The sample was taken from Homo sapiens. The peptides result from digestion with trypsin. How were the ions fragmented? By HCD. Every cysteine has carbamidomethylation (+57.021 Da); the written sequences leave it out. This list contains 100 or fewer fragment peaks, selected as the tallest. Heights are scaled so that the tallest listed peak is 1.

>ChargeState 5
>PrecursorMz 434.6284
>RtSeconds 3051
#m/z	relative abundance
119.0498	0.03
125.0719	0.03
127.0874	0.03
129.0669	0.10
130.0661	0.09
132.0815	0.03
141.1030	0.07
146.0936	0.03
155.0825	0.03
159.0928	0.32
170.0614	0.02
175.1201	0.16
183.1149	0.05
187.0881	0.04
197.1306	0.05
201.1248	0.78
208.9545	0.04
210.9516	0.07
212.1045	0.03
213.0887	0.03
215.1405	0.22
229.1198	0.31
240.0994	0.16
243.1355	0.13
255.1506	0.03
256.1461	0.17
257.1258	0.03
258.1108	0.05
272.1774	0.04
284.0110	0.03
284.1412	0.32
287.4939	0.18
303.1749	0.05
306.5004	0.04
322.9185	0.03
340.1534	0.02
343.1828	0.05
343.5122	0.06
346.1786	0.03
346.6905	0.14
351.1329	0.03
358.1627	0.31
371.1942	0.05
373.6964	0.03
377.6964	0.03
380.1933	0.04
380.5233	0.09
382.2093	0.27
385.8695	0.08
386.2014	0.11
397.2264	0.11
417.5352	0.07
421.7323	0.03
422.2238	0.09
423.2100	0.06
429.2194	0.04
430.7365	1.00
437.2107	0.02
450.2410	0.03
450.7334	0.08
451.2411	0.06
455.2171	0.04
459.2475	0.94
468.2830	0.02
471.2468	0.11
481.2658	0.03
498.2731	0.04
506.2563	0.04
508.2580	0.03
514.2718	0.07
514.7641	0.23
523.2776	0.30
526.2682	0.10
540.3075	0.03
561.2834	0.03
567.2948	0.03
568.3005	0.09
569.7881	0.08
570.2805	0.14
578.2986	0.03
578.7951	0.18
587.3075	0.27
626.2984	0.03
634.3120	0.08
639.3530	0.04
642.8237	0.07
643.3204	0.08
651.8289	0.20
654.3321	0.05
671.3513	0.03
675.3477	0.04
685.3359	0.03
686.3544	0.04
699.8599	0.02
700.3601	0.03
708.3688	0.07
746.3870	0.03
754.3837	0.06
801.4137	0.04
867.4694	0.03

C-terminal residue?
Arginine, R.

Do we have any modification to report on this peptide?
No modification to report.

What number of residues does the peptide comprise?
18 residues long.

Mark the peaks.
  127.0874 int(GP-CO)
  155.0825 int(GP)
  159.0928 imm. W
  175.1201 y_1
  201.1248 a_2
  215.1405 int(LE-CO)
  229.1198 b_2
  240.0994 int(EQ-H2O)
  243.1355 int(LE)
  256.1461 int(PW-CO)
  257.1258 int(QQ)
  258.1108 int(EQ)
  284.1412 int(PW)
  287.4939 y_7+++
  303.1749 y_4++
  306.5004 y_8+++
  340.1534 b_3-H2O
  346.6905 y_5++
  358.1627 b_3
  371.1942 int(LEQ)
  373.6964 y_6-NH3++
  382.2093 y_6++
  397.2264 int(LPW)
  421.7323 y_7-H2O++
  422.2238 y_7-NH3++
  429.2194 int(WLE)
  430.7365 y_7++
  450.2410 y_8-H2O++
  450.7334 y_8-NH3++
  459.2475 y_8++
  468.2830 y_3
  471.2468 b_4
  514.2718 y_9-H2O++
  514.7641 y_9-NH3++
  523.2776 y_9++
  526.2682 int(ELPW)
  540.3075 a_5
  568.3005 b_5
  578.2986 y_10-H2O++
  578.7951 y_10-NH3++
  587.3075 y_10++
  642.8237 y_11-H2O++
  643.3204 y_11-NH3++
  651.8289 y_11++
  654.3321 int(PWLEQ)
  675.3477 y_5-NH3
  686.3544 int(PASHHR)
  699.8599 y_12-NH3++
  700.3601 y_12-NH3++ M+1
  708.3688 y_12++
  746.3870 y_6-NH3
  754.3837 b_6
  801.4137 y_13++
  867.4694 b_7

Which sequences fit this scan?
* DLELPWLEQQGPASHHRR (99%)

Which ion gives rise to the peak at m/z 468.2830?
mz=468.2830; ion=y_3; description=the last 3 residues (HRR), charge 1+

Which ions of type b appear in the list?
b2, b3, b4, b5, b6 and b7.

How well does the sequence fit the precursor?
The m/z calculates to 434.6248, so the error is +8.3 ppm.

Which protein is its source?
Gastrin (GAST, P01350), residues 41 to 58.